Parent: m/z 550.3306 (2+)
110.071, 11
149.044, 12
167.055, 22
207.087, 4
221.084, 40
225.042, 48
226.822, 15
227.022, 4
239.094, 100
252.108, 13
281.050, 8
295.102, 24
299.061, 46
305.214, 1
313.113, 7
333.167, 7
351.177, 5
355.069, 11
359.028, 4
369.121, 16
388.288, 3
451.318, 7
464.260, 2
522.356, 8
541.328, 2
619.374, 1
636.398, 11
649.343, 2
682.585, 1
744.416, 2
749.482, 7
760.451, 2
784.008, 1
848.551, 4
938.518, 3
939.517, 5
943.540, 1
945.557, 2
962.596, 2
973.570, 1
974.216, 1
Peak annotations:
immonium H 110.071
b2 252.108
intact tag 305.214
b3-H2O 333.167
b3 351.177
y1 451.318
b4 464.260
y2 522.356
precursor-H2O^2+ 541.328
y3-NH3 619.374
y3 636.398
b6 649.343
y4 749.482
y5 848.551
y6-NH3 945.557
y6 962.596
Candidates, best first:
  HNVLNAK(tmtpro), 99%
PTMs: a TMTpro tag on K7
Bond coverage: 6 of 6
Neutral mass: 1098.647 Da

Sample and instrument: The digestion used trypsin. The mass spectrometer used for acquisition was Orbitrap Fusion Lumos.